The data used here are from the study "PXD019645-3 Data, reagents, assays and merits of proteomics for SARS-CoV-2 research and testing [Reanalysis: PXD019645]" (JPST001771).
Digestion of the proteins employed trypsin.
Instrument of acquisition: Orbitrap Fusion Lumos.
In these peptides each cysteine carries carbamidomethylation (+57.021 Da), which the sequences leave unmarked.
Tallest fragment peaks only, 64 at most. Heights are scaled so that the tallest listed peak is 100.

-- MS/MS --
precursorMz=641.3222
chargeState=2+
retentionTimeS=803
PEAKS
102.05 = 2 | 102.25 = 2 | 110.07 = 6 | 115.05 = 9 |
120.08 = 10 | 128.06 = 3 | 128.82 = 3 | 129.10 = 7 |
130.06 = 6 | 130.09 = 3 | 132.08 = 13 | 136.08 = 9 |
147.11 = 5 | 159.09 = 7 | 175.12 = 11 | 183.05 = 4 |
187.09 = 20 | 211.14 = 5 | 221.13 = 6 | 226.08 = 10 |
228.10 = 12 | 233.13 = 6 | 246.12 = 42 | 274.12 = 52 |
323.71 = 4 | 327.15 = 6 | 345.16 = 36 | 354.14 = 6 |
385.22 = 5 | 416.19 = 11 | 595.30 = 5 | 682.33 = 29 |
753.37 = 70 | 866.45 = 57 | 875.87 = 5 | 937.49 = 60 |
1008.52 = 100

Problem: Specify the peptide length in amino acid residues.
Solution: 11 residues.

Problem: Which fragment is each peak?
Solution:
* 1008.52 = y9
* 753.37 = y6
* 937.49 = y8
* 866.45 = y7
* 274.12 = b2
* 246.12 = a2
* 345.16 = b3
* 682.33 = y5
* 175.12 = y1
* 416.19 = b4
* 136.08 = imm(Y)
* 159.09 = imm(W)
* 327.15 = b3-H2O
* 595.30 = y4

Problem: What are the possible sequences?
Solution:
1) SWAALASWAYR [99%]

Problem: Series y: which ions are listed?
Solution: y1, y4, y5, y6, y7, y8 and y9.

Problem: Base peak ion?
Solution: The peak at m/z 1008.52 is the ion y9, which here means the last 9 residues (AALASWAYR), charge 1+.

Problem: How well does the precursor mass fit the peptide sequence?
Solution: The theoretical m/z is 641.3224, which gives an error of -0.3 ppm.

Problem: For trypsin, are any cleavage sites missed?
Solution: None.